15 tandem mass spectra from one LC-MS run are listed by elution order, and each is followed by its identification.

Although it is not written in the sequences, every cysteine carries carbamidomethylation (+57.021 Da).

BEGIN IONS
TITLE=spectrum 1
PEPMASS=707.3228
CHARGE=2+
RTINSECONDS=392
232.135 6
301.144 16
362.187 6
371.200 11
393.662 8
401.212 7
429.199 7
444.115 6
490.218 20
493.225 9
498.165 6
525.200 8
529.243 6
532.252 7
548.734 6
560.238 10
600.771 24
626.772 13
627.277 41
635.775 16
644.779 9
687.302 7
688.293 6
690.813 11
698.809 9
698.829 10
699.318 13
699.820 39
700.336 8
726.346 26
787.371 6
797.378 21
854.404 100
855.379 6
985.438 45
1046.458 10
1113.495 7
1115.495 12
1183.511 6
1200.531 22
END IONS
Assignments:
m/z 232.14: y2 +GR
m/z 490.22: y4 +EE
m/z 627.28: y5 +H
m/z 726.35: y6 +V
m/z 797.38: y7 +A
m/z 854.40: y8 +G
m/z 985.44: y9 +M
m/z 493.23: y9 2+
m/z 1113.50: y10 +Q
m/z 1200.53: y11 +S
m/z 600.77: y11 2+
m/z 301.14: b4
m/z 429.20: b5 +Q
m/z 560.24: b6 +M
m/z 688.29: b8 +GA
m/z 787.37: b9 +V
m/z 548.73: y10-NH3 2+
m/z 1183.51: y11-NH3
m/z 401.21: a5
m/z 532.25: a6
m/z 698.81: prec-NH3 2+
Interpretation: GGVSQMGAVHEEGR
Chance of being right: 99%
Other possibilities: none close

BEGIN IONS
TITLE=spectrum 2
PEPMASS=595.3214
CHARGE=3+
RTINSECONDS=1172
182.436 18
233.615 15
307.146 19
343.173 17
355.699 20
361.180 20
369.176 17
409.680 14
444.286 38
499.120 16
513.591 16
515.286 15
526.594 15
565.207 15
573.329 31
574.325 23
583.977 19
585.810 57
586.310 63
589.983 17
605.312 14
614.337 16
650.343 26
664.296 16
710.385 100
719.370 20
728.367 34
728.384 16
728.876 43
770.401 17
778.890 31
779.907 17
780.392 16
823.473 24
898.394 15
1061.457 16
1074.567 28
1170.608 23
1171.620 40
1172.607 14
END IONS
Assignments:
m/z 444.29: y4
m/z 573.33: y5 +E
m/z 710.39: y6 +H
m/z 355.70: y6 2+
m/z 823.47: y7 +L
m/z 1170.61: y10 +PYS
m/z 585.81: y10 2+
m/z 728.38: y13 2+ +PST
m/z 778.89: y14 2+ +T
m/z 614.34: b6
m/z 1074.57: b10
m/z 719.37: y13-H2O 2+
m/z 586.31: y10 2+ iso1
Interpretation: KVTPSTPYSLHEVAVR
Chance of being right: 90%
Other possibilities: none close

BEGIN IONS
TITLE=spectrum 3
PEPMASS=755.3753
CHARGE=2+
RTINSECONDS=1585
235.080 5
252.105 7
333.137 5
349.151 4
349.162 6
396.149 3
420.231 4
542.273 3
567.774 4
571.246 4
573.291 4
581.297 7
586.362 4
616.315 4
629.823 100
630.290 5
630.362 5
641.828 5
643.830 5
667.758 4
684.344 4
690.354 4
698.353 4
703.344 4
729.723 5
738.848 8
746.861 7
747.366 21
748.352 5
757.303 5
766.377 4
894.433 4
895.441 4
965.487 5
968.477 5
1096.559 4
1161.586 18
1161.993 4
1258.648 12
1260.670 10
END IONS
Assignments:
m/z 766.38: y5
m/z 894.43: y7 +GA
m/z 1161.59: y10 +PVA
m/z 581.30: y10 2+
m/z 1258.65: y11 +P
m/z 629.82: y11 2+
m/z 698.35: y12 2+ +H
m/z 252.11: b2 +NH
m/z 349.16: b3 +P
m/z 616.32: b6 +PVA
m/z 235.08: b2-NH3
m/z 746.86: prec-NH3 2+
Interpretation: NHPPVAGAIYWER
Chance of being right: 99%
Other possibilities: none close

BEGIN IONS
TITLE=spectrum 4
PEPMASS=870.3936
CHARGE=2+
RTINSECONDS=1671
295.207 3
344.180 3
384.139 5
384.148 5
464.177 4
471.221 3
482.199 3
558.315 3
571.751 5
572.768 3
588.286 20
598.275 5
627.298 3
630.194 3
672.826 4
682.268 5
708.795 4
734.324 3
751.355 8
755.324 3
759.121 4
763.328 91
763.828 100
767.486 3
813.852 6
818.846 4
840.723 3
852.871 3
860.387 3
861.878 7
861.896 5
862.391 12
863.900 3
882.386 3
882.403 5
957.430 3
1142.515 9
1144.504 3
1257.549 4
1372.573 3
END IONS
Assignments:
m/z 588.29: y5
m/z 751.36: y6 +Y
m/z 882.40: y7 +M
m/z 1142.52: y9 +PY
m/z 571.75: y9 2+
m/z 763.33: y13 2+
m/z 813.85: y14 2+ +T
m/z 598.28: b6
m/z 734.32: y6-NH3
m/z 861.90: prec-NH3 2+
m/z 384.15: internal-PGDN
m/z 763.83: y13 2+ iso1
Interpretation: LTPGDNPYMYPEQSK
Chance of being right: 90%
Other possibilities: none close

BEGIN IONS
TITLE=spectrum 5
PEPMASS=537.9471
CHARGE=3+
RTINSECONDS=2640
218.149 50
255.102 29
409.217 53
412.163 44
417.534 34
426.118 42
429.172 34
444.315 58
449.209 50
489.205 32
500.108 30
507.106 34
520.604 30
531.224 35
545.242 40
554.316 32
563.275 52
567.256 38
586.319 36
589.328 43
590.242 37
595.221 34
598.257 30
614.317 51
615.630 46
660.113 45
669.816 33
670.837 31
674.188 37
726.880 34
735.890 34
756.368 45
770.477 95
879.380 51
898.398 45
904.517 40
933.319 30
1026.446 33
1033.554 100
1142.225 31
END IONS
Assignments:
m/z 218.15: y2 +AK
m/z 444.32: y4 +IL
m/z 904.52: y8
m/z 1033.55: y9 +E
m/z 614.32: y11 2+ +GH
Interpretation: AAELGHELSMEILAK
Chance of being right: 90%
Other possibilities: none close

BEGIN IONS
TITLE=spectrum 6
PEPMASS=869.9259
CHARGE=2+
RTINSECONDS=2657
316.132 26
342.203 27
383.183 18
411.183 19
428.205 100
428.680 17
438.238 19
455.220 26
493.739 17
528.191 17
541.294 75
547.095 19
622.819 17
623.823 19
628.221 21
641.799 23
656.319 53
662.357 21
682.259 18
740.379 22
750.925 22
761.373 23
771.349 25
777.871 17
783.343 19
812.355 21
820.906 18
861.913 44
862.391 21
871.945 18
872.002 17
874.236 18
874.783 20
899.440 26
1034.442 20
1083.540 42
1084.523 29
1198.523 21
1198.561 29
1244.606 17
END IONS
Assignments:
m/z 438.24: y4
m/z 899.44: y7 +FQW
m/z 493.74: y8 2+ +S
m/z 1083.54: y9 +P
m/z 1198.56: y10 +D
m/z 428.21: b4
m/z 541.29: b5 +I
m/z 656.32: b6 +D
m/z 411.18: b4-NH3
m/z 783.34: internal-PSFQWH
Interpretation: NAELIDPSFQWHGPK
Chance of being right: 90%
Other possibilities: none close

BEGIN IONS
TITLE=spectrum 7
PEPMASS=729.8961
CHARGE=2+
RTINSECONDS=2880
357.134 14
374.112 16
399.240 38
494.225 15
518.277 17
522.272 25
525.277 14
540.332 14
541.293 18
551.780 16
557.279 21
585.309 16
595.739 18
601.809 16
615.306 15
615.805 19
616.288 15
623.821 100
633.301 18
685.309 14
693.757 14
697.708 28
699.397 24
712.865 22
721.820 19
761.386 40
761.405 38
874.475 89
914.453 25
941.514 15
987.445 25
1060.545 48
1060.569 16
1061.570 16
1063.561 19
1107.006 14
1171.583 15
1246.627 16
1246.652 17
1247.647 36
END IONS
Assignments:
m/z 518.28: y4
m/z 633.30: y5 +D
m/z 761.41: y6 +K
m/z 874.48: y7 +L
m/z 1060.57: y8 +W
m/z 1246.65: y9 +W
m/z 623.82: y9 2+
m/z 399.24: b3 +VIW
m/z 585.31: b4 +W
m/z 941.51: b7 +LKD
m/z 615.31: y5-H2O
m/z 616.29: y5-NH3
m/z 522.27: y8-NH3 2+
m/z 1061.57: y8 iso1
Interpretation: VIWWLKDEEIK
Chance of being right: 99%
Other possibilities: none close

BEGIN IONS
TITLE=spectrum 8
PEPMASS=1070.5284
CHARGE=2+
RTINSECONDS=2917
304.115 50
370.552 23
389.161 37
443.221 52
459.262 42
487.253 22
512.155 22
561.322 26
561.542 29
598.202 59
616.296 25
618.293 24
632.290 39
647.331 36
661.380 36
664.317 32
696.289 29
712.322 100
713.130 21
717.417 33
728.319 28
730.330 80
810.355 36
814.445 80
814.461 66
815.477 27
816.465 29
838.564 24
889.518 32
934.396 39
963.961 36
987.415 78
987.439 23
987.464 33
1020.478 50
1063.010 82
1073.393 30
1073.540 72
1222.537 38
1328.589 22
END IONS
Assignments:
m/z 561.32: y5
m/z 717.42: y7 +GV
m/z 814.46: y8 +P
m/z 487.25: b5
m/z 616.30: b6 +E
m/z 730.33: b7 +N
m/z 987.42: b9 +PC
m/z 712.32: b7-H2O
m/z 810.36: b8-NH3
Interpretation: TANTVENPCPEIPGVDVISK
Chance of being right: 90%
Other possibilities: none close

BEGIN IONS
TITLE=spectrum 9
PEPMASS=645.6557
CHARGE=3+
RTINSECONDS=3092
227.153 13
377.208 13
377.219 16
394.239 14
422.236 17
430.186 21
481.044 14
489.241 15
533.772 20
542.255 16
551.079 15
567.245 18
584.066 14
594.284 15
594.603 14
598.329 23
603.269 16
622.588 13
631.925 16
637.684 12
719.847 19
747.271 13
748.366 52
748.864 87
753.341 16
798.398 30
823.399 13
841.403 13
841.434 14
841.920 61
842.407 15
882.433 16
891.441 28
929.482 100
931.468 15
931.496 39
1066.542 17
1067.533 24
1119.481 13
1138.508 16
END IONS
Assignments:
m/z 598.33: y4
m/z 929.48: y7 +PSF
m/z 1066.54: y8 +H
m/z 533.77: y8 2+
m/z 719.85: y12 2+
m/z 748.37: y13 2+ +G
m/z 841.40: y15 2+ +SV
m/z 882.43: y16-NH3 2+
m/z 422.24: b5-H2O
m/z 748.86: y13 2+ iso1
Interpretation: GPVSVGVDASHPSFFLYR
Chance of being right: 90%
Other possibilities: none close

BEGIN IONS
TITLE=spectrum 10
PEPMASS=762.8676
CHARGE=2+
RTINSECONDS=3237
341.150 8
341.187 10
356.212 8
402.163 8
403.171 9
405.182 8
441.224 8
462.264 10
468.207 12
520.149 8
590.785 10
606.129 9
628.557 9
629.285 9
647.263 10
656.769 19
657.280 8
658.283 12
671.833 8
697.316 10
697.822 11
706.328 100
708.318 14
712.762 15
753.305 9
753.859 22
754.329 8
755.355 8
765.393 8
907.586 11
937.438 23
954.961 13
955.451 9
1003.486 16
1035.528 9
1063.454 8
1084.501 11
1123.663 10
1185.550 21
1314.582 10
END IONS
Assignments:
m/z 462.26: y4
m/z 937.44: y8
m/z 1084.50: y9 +F
m/z 1185.55: y10 +T
m/z 1314.58: y11 +E
m/z 706.33: y12 2+ +P
m/z 441.22: b4
m/z 1063.45: b9
m/z 697.32: y12-H2O 2+
m/z 697.82: y12-NH3 2+
m/z 753.86: prec-H2O 2+
Interpretation: IPETFNMTEIMAK
Chance of being right: 90%
Other possibilities: none close

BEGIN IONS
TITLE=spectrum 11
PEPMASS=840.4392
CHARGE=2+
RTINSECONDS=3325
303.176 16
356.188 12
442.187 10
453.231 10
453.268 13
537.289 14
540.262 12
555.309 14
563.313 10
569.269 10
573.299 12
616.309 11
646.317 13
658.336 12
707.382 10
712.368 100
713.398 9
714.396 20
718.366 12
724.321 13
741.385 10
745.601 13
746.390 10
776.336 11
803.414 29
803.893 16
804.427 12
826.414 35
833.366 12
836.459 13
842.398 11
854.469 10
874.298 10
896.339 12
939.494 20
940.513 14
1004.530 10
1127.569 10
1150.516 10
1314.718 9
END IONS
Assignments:
m/z 303.18: y3 +GAR
m/z 712.37: y7
m/z 826.41: y8 +N
m/z 939.49: y9 +L
m/z 555.31: b6
m/z 741.39: b7 +W
m/z 854.47: b8 +L
m/z 746.39: y14-H2O 2+
m/z 803.41: y15-NH3 2+
m/z 836.46: b8-H2O
m/z 713.40: a7
Interpretation: GLAEALWLNPPNTGAR
Chance of being right: 90%
Other possibilities: none close

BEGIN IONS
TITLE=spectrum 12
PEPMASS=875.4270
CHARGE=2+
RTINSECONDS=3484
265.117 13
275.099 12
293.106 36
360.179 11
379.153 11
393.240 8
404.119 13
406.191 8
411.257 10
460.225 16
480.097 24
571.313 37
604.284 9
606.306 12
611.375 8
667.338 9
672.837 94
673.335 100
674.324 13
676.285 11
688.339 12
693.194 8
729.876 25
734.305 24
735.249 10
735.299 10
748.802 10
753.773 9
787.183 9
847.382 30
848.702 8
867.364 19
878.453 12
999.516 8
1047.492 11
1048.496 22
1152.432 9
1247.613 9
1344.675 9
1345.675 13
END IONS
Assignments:
m/z 460.23: y4
m/z 734.31: y6 +CN
m/z 847.38: y7 +L
m/z 1047.49: y9 +SI
m/z 1247.61: y11 +TV
m/z 1344.68: y12 +P
m/z 672.84: y12 2+
m/z 293.11: b2 +EY
m/z 406.19: b3 +I
m/z 604.28: b5 +PT
m/z 275.10: b2-H2O
m/z 265.12: a2
m/z 411.26: internal-IPTV
m/z 673.34: y12 2+ iso1
m/z 1345.68: y12 iso1
Interpretation: EYIPTVSILCNPGMR
Chance of being right: 90%
Other possibilities: none close

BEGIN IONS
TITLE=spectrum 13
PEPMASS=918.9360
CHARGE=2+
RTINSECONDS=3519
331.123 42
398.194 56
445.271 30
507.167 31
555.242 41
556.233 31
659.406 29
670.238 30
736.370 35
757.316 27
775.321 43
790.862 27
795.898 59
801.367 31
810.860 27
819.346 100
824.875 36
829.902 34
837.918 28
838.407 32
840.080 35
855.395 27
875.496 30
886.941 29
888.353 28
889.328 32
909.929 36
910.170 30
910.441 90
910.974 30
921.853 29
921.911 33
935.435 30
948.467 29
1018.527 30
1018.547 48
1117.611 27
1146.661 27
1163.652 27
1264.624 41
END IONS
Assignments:
m/z 445.27: y4
m/z 659.41: y6 +TL
m/z 1018.55: y9 +EET
m/z 1117.61: y10 +V
m/z 1264.62: y11 +M[+15.9949]
m/z 331.12: b3 +NDT
m/z 819.35: b7
m/z 795.90: y14-NH3 2+
m/z 555.24: b5-H2O
m/z 556.23: b5-NH3
m/z 886.94: prec-CH4SO 2+
m/z 909.93: prec-H2O 2+
m/z 910.44: prec-NH3 2+
Interpretation: NDTLEM[+15.9949]VEETTLQGLK
Chance of being right: 90%
Other possibilities: none close

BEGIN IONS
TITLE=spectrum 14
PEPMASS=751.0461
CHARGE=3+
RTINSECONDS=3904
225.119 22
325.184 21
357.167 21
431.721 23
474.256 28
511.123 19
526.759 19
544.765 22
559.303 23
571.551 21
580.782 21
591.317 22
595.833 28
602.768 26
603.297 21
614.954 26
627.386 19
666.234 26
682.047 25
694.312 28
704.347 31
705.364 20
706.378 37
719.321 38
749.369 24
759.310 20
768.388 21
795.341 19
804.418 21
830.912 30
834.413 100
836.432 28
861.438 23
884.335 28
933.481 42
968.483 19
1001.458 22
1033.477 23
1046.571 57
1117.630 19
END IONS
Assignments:
m/z 705.36: y6
m/z 834.41: y7 +E
m/z 933.48: y8 +V
m/z 1046.57: y9 +L
m/z 559.30: y10 2+ +A
m/z 861.44: b9
m/z 1033.48: b11 +GD
m/z 325.18: b4-H2O
Interpretation: LSAASGNFLGDTALVENLETTK
Chance of being right: 90%
Other possibilities: none close

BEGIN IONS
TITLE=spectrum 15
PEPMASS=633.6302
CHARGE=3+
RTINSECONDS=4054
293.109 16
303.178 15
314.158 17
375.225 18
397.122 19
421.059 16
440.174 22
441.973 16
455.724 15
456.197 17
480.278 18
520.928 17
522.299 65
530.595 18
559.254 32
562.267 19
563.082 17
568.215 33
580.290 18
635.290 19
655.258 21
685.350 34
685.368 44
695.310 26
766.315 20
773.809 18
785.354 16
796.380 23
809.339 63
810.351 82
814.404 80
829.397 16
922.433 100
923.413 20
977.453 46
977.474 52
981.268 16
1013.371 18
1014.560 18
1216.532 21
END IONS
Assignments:
m/z 522.30: y4
m/z 685.37: y5 +Y
m/z 814.40: y6 +E
m/z 977.47: y7 +Y
m/z 580.29: b5
m/z 695.31: b6 +D
m/z 809.34: b7 +N
m/z 922.43: b8 +L
m/z 796.38: y6-H2O
m/z 314.16: b3-H2O
m/z 562.27: b5-H2O
Interpretation: HPPTFDNLYEYFISR
Chance of being right: 90%
Other possibilities: none close

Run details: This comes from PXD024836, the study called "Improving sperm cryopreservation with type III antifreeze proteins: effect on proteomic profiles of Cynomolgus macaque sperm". Recorded for this sample: organism: Macaca fascicularis; material: sperm. Cleaved with trypsin. The measurements were made on timsTOF Pro.